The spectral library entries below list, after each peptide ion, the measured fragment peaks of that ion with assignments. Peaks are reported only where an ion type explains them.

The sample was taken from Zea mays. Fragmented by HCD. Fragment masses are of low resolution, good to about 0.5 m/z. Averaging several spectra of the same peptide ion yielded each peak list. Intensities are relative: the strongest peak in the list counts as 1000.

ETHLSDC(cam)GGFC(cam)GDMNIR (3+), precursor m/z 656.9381
175.18 / 209 "y1",
288.27 / 115 "y2",
350.22 / 151 "b3-H2O",
368.19 / 183 "b3",
402.34 / 165 "y3",
433.30 / 156 "y7(2+)",
453.29 / 96 "a4",
463.37 / 85 "b4-H2O",
481.33 / 140 "b4",
533.36 / 482 "y4",
534.34 / 111 "y4 M+1",
550.29 / 99 "b5-H2O",
568.49 / 80 "b5",
648.38 / 237 "y5",
665.36 / 91 "b6-H2O",
683.40 / 80 "b6",
705.45 / 1000 "y6",
706.43 / 286 "y6 M+1",
848.45 / 88 "y7-NH3",
865.47 / 932 "y7",
866.46 / 289 "y7 M+1",
900.49 / 83 "b8",
939.48 / 195 "b9-H2O",
940.46 / 79 "b9-H2O M+1",
957.47 / 500 "b9",
958.43 / 190 "b9 M+1",
1012.54 / 104 "y8",
1069.57 / 75 "y9",
1104.53 / 138 "b10"
Est. probability: 0.99

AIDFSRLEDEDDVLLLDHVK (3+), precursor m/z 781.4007
147.15 / 147 "y1",
157.11 / 1000 "a2",
185.09 / 335 "b2",
229.20 / 101 "y2-NH3",
246.24 / 114 "y2",
300.20 / 211 "b3",
383.29 / 424 "y3",
419.38 / 156 "y7(2+) or a4",
498.33 / 365 "y4",
611.44 / 667 "y5",
612.55 / 208 "y5 M+1",
703.92 / 240 "b12(2+)",
724.53 / 857 "y6",
725.52 / 231 "y6 M+1",
803.58 / 103 "b7",
837.58 / 871 "y7",
838.58 / 318 "y7 M+1",
932.55 / 203 "b8",
933.59 / 102 "b8 M+1",
936.66 / 115 "y8",
948.65 / 110 "y16(2+)",
1022.29 / 204 "y17(2+)",
1033.65 / 110 "y9-H2O",
1047.52 / 184 "b9",
1048.57 / 108 "b9 M+1",
1051.68 / 109 "y9",
1070.80 / 250 "y18-H2O(2+)",
1079.82 / 933 "y18(2+)",
1406.71 / 950 "b12",
1407.71 / 566 "b12 M+1",
1505.71 / 306 "b13",
1506.69 / 138 "b13 M+1"
Est. probability: 0.99

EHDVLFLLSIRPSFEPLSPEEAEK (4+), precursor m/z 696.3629
147.13 / 83 "y1",
249.17 / 179 "b2-H2O",
267.17 / 247 "b2",
347.22 / 137 "y3",
351.91 / 298 "y6(2+)",
364.18 / 244 "b3-H2O",
382.22 / 312 "b3",
463.27 / 279 "b4-H2O",
476.33 / 158 "y4",
481.29 / 256 "b4",
500.47 / 178 "y9(2+)",
576.38 / 182 "b5-H2O",
594.40 / 278 "b5",
605.43 / 134 "y5",
662.61 / 81 "b11(2+)",
702.44 / 847 "y6",
703.44 / 261 "y6 M+1",
723.48 / 134 "b6-H2O",
730.50 / 137 "y13(2+) or y19(3+)",
741.48 / 480 "b6",
742.44 / 169 "b6 M+1",
771.45 / 82 "y7-H2O",
789.49 / 1000 "y7",
790.47 / 342 "y7 M+1",
836.54 / 90 "b7-H2O or b22(3+)",
854.53 / 363 "b7",
855.57 / 157 "b7 M+1",
883.76 / 106 "b15-H2O(2+)",
892.75 / 354 "b15(2+)",
902.57 / 270 "y8",
903.56 / 110 "y8 M+1",
908.72 / 232 "y16(2+)",
965.31 / 148 "y17(2+)",
967.63 / 133 "b8",
999.59 / 327 "y9",
1000.59 / 131 "y9 M+1"
Est. probability: 0.99